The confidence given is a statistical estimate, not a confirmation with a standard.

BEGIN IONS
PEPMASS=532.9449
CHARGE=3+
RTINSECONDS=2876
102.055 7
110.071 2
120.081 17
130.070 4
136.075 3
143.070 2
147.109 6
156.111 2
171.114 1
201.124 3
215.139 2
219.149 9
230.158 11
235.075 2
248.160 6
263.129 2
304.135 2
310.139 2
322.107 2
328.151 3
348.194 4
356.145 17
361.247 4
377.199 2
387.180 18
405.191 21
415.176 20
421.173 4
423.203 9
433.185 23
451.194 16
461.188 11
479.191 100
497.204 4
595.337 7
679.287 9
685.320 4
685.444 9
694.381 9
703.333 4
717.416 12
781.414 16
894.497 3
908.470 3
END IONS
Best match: VFTPEEISSM[+15.9949]VLTK
Certainty: 0.90
Modifications: oxidation on M10 | Chemical formula: C71H117N15O24S | Calculated monoisotopic mass: 1595.8117 Da | Mass error: +0.8 ppm | Explained intensity: 23% | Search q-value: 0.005 | Neutral mass: 1595.813 Da
Fragment ions: 248.160 = y2, 361.247 = y3, 694.381 = y6, 781.414 = y7, 894.497 = y8, 348.194 = b3, 703.333 = b6, 717.416 = y7-CH4SO, 685.320 = b6-H2O, 219.149 = a2, 102.055 = Imm-E, 120.081 = Imm-F

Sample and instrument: The protease here was trypsin.